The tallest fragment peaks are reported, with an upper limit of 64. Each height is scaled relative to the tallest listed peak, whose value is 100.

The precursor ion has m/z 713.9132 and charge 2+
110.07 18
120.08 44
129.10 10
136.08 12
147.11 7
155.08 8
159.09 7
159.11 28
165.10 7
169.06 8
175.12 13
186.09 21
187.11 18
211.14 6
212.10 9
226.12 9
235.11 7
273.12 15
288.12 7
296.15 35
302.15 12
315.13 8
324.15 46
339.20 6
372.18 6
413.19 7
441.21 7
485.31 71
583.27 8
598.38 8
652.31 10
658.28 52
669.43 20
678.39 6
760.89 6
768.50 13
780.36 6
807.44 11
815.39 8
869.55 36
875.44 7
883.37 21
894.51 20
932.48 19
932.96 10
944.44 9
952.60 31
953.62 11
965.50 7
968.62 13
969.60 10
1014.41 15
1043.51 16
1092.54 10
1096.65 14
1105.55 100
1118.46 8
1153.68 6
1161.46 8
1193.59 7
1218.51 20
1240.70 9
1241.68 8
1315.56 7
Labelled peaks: [(147.11, "y1 +K"), (485.31, "y4 +PQL"), (598.38, "y5 +I"), (669.43, "y6 +A"), (768.50, "y7 +V"), (869.55, "y8 +T"), (968.62, "y9 +V"), (1096.65, "y10 +Q"), (1153.68, "y11 +G"), (1240.70, "y12 +S"), (187.11, "b2 +SV"), (129.10, "y1-18"), (441.21, "b5-18"), (159.11, "a2"), (273.12, "internal SGQ"), (339.20, "internal IPQ"), (372.18, "internal VSGQ")]
Top candidate: SVSGQVTVAIPQLK (0.90)
Formula: C63H111N17O20; Calculated mass: 1425.8191 Da; Precursor mass error: -5.1 ppm; Share of listed intensity explained: 28%; Bond coverage: 10 of 13; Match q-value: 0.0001; Protein match: Beta-mannosidase (Manba, A0A0R4J092); Residues: 246-259; Organism: Mus musculus; Residues the ladder does not order: S1-V2, P11-L13

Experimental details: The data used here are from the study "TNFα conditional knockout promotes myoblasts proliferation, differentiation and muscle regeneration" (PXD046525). Organism of origin: Mus musculus. Nuclear/cytoplasmic protein kit extraction, sonication, acetone precipitation, trypsin digestion, DTT/IAA; nanoLC (EASY-nLC 1200, 25 cm C18, 90 min gradient) on Orbitrap Exploris 480 with FAIMS (-45/-65 V), DDA top-25 HCD. The sample: material: primary myoblasts; genotype: floxed control (Tnf flox); time: 2 days differentiation; extract: cytoplasmic protein fraction. For digestion, trypsin was used. These are HCD spectra acquired on Orbitrap Exploris 480.